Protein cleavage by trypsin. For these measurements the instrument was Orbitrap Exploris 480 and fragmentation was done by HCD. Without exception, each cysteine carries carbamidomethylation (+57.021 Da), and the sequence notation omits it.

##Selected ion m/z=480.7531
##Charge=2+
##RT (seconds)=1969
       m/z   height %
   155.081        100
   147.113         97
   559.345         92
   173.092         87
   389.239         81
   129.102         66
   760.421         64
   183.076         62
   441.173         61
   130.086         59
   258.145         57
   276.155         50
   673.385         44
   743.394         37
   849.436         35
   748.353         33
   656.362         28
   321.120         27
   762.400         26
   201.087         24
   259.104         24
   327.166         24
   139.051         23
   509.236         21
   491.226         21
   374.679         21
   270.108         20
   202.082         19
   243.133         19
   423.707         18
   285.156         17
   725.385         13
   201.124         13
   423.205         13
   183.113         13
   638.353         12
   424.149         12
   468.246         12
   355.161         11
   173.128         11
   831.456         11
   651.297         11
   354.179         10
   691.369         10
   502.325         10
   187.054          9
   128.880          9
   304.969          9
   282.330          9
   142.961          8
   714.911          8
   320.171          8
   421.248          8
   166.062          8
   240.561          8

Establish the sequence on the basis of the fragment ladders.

Given a precursor m/z of 480.7531 and a charge of 2+, the neutral mass equals 959.492 Da.

With water plus a proton (19.018) as the starting point, the y ladder from the C-terminus reads:
y1 147.113: +128.095 = K
y2 276.155: +129.042 = E
y3 389.239: +113.084 = L/I
y4 502.325: +113.086 = L/I
y5 559.345: +57.020 = G
y6 673.385: +114.040 = N
y7 760.421: +87.036 = S
y8 831.456: +71.035 = A
Delta mass, final y ion to intact peptide (MH+): 129.04 = E

Sequence matched: EASNGLLEK (theoretical mass 959.492 Da). Note that the steps do not separate L from I.

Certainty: confident, 99%
What each peak is:
y1-H2O	129.102
y1-NH3	130.086
y1	147.113
a2	173.092
b2-H2O	183.076
b2	201.087
SN internal	202.082
LE internal	243.133
y2-H2O	258.145
SNG internal	259.104
b3-H2O	270.108
y2	276.155
NGL internal	285.156
y3	389.239
b5-H2O	441.173
y4	502.325
y5	559.345
y6-NH3	656.362
y6	673.385
y7-NH3	743.394
y7	760.421
y8	831.456